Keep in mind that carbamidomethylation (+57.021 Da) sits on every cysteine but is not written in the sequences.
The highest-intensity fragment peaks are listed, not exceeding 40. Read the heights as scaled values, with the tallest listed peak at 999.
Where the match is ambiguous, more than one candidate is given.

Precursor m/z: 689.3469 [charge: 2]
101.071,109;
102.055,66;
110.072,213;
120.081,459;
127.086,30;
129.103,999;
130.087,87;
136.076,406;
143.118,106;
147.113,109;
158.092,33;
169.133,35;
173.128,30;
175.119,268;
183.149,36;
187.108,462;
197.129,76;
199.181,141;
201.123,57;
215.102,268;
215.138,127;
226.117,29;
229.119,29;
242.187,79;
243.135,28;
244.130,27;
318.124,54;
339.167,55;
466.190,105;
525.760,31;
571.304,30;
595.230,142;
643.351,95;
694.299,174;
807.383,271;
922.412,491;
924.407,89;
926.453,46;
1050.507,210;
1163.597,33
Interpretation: DVLKDLVEMCR (confident)
Modifications: only the fixed ones
Calculated mass: 1376.6792 Da
Precursor mass error: +0.0 ppm
Cleavages seen: 8 of 10
Order taken from the database: D1-V2, M9-C10
Fragment annotation:
imm(E): 102.055
y1-NH3+: 158.092
y1+: 175.119
a2+: 187.108
DL-CO internal: 201.123
b2+: 215.102
DL internal: 229.119
LK internal: 242.187
KD internal: 244.130
y2-NH3+: 318.124
y3+: 466.190
y8++: 525.760
b5+: 571.304
y4+: 595.230
y5+: 694.299
y6+: 807.383
y7+: 922.412
y8+: 1050.507
y9+: 1163.597

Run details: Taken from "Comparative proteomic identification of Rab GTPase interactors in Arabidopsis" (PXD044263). Biological source: Arabidopsis thaliana. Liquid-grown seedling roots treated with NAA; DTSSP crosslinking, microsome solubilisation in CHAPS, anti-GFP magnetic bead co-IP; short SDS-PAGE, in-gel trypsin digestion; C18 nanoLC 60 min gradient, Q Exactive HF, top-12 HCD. The sample: strain: Col-0; material: roots; treatment: naphthyl acetic acid; dose: 5 µM; time: 3 days after treatment (17 days growth); medium: 0.3x Murashige and Skoog, 1% sucrose, liquid; extract: anti-GFP co-immunoprecipitation of crosslinked microsomes. The peptides result from digestion with trypsin.